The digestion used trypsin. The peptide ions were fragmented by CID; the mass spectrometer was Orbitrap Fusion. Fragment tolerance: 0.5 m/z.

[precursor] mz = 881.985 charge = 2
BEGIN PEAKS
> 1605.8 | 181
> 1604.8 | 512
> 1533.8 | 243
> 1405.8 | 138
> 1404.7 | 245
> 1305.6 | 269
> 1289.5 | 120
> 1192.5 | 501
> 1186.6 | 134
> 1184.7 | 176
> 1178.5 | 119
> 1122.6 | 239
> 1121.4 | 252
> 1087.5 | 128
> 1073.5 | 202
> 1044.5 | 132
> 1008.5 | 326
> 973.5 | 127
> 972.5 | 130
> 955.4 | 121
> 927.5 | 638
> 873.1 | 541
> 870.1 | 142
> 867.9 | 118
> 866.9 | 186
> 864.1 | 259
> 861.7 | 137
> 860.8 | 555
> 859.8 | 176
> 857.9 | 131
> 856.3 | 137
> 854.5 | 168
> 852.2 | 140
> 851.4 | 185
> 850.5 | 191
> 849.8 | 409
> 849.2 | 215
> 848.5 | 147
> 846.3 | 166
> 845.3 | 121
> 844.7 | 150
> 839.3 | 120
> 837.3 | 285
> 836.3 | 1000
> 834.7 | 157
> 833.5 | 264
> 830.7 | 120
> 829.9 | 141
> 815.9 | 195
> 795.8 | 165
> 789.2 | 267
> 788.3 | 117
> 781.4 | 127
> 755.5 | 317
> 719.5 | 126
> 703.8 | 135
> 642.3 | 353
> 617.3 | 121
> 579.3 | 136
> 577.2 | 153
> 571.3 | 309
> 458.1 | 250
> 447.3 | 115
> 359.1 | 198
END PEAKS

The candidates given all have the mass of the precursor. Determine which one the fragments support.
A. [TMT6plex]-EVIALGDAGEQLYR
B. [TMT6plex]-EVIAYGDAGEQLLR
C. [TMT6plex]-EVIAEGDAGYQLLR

(A)

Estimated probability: 99%
Identified fragments: b1 at 359.1, b3 at 571.3, y4 at 579.3, b4 at 642.3, b5 at 755.5, y7 at 836.3, y7 iso1 at 837.3, precursor-H2O^2 at 873.1, b7 at 927.5, y9 at 1008.5, y10 at 1121.4, b10 at 1184.7, y11 at 1192.5, y12 at 1305.6, y13 at 1404.7, y13 iso1 at 1405.8